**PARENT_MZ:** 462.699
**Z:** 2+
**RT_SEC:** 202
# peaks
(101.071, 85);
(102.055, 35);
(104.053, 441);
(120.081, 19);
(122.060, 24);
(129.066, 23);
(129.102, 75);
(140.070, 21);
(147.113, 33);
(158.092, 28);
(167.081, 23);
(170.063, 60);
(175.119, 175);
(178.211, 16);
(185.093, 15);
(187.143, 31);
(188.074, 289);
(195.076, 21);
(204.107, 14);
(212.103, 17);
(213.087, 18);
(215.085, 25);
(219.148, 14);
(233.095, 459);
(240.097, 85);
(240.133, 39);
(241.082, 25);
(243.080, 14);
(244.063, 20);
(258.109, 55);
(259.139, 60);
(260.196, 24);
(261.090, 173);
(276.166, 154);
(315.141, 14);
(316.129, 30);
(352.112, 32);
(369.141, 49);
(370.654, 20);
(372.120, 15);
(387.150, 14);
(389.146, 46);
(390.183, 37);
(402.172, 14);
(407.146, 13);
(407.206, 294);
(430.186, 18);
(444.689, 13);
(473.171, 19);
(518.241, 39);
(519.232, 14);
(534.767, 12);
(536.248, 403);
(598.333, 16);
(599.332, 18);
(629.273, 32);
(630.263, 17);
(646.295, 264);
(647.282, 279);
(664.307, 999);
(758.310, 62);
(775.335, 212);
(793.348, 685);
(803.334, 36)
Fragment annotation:
m/z 175.119: y1 +R
m/z 276.166: y2 +T
m/z 407.206: y3 +M
m/z 536.248: y4 +E
m/z 664.307: y5 +Q
m/z 793.348: y6 +E
m/z 261.090: b2 +ME
m/z 389.146: b3 +Q
m/z 158.092: y1-17
m/z 259.139: y2-17
m/z 390.183: y3-17
m/z 518.241: y4-18
m/z 646.295: y5-18
m/z 647.282: y5-17
m/z 775.335: y6-18
m/z 243.080: b2-18
m/z 372.120: b3-17
m/z 233.095: a2
m/z 240.097: internal EQ-18
m/z 258.109: internal EQ
m/z 369.141: internal EQE-18
m/z 387.150: internal EQE
m/z 101.071: Q immonium
m/z 102.055: E immonium
m/z 104.053: M immonium
Top hit: MEQEMTR [almost certain]
PTMs: none; Formula: C35H61N11O14S2; Monoisotopic mass: 923.3841 Da; Bond coverage: 6 of 6; Neutral mass: 923.383 Da; Residues the ladder does not order: none

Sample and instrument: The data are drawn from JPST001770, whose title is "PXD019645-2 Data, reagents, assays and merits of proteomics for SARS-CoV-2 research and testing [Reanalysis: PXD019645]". The peptides come from proteins digested with trypsin. The instrument in this experiment was Orbitrap Fusion Lumos.